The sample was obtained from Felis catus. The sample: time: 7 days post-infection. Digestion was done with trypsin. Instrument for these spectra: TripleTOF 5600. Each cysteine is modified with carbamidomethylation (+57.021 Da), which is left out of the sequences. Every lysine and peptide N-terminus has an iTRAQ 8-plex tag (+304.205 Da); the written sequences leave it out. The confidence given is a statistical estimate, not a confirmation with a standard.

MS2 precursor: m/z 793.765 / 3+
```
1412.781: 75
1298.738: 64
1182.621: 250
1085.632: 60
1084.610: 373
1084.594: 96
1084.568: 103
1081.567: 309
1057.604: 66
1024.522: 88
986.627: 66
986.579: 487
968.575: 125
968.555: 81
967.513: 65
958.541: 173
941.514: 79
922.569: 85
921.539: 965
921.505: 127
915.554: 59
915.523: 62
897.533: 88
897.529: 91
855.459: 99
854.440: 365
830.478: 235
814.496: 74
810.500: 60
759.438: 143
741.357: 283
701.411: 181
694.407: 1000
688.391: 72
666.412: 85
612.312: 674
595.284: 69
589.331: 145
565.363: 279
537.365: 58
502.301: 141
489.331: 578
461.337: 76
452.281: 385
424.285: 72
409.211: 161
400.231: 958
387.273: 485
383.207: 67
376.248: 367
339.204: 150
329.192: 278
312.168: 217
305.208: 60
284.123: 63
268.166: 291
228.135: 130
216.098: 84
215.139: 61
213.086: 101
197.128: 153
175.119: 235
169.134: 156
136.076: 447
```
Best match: FLEVQYLTGGLIEPDAPGR
Confidence in the match: 0.99
Next best: none found
Theoretical neutral mass: 2378.2789 Da | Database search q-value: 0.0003 | Protein: Plectin (PYGM, A0ABI7VTX6) | Species: Felis catus | Measured neutral mass: 2378.273 Da
Peak annotations: {"175.119": "y1+", "329.192": "y3+", "400.231": "y4+", "612.312": "y6+", "741.357": "y7+", "854.440": "y8+", "967.513": "y9+", "1024.522": "y10+", "1081.567": "y11+", "1182.621": "y12+", "452.281": "b1+", "565.363": "b2+", "694.407": "b3+", "921.539": "b5+", "1084.594": "b6+", "1298.738": "b8+", "1412.781": "b10+", "312.168": "y3-NH3+", "383.207": "y4-NH3+", "595.284": "y6-NH3+", "424.285": "a1+", "537.365": "a2+", "666.412": "a3+", "197.128": "LT-H2O internal", "213.086": "PD internal", "215.139": "LT internal", "216.098": "TGG internal", "228.135": "VQ internal", "284.123": "PDA internal", "136.076": "imm Y"}